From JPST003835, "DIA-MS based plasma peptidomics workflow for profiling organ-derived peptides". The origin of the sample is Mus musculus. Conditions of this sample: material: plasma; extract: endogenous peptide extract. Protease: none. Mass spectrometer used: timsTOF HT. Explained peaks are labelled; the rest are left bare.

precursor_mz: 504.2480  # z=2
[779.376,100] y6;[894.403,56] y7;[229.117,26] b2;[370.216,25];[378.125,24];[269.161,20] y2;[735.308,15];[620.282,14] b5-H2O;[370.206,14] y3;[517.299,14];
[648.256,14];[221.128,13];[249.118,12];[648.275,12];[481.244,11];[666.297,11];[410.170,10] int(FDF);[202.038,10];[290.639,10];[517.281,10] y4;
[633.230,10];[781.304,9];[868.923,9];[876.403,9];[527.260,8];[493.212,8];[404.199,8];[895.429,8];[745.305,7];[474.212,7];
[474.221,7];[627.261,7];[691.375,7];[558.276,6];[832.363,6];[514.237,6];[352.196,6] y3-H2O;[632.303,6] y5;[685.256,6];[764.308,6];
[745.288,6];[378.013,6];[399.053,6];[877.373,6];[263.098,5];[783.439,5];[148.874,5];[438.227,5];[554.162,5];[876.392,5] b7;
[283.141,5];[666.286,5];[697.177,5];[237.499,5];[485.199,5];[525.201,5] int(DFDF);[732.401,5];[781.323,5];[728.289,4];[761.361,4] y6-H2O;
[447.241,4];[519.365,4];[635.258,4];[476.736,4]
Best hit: IDFDFTHL
Estimated confidence: very strong, 99%
Formula: C48H66N10O14
Calculated monoisotopic mass: 1006.4760 Da
Precursor mass error: +5.4 ppm
Bonds covered: 7 of 7
Organism: Mus musculus